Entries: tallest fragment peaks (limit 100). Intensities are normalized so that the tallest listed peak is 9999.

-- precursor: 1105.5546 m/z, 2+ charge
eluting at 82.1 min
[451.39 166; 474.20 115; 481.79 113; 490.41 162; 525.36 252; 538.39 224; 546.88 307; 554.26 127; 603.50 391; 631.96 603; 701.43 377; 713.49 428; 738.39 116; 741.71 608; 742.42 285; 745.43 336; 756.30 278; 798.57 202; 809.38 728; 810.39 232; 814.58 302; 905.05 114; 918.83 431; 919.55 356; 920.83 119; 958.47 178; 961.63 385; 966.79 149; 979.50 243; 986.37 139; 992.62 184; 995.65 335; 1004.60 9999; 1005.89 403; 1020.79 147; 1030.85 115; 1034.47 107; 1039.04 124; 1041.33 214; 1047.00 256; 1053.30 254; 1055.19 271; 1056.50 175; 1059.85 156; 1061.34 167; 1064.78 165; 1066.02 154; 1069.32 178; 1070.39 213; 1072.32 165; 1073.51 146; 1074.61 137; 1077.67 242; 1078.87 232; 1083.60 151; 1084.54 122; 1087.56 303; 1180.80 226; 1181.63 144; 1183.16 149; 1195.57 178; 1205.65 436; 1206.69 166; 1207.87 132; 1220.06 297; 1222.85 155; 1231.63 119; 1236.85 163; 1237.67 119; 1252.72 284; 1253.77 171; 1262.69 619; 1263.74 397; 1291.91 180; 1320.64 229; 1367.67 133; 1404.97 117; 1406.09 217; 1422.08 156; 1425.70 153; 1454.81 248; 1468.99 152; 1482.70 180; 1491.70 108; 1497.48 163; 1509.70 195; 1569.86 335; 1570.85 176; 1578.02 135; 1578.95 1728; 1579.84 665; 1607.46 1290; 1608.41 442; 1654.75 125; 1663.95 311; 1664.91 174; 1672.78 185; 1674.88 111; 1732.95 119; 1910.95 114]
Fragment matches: 538.39: y2+ +SK(tmtpro), 701.43: y3+ +Y, 814.58: y4+ +L, 961.63: y5+ +F, 1252.72: y8+ +GSF, 1454.81: y10+ +SD, 1569.86: y11+ +D, 1004.60: y15++, 1055.19: y16++ +T, 756.30: b7+, 1253.77: y8+ M+1, 1570.85: y11+ M+1
Candidates:
1) TTPPMLDSDGSFFLYSK(tmtpro), probability 99%
PTMs: a TMTpro tag on K17
Molecular formula: C95[13C]7H153N19[15N]2O31S
Mass error: +0.4 ppm
Share of listed intensity explained: 37%
Residues whose order the peaks leave open: P3-L6, S8-D9, G10-F12, S16-K17

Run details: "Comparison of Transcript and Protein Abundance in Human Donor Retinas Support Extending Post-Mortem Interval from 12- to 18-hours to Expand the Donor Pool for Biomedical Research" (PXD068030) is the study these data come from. The sample under study is from Homo sapiens. Experimental condition: material: retina (macular punch inferior to fovea); mixed in multiplex: post-mortem interval 12 h and 18 h, 7 donors; fraction: high pH fraction 27% acetonitrile. Digested with trypsin. Note that the data were acquired on Orbitrap Eclipse with CID fragmentation. Low-resolution MS/MS; allow 0.5 m/z on fragment masses.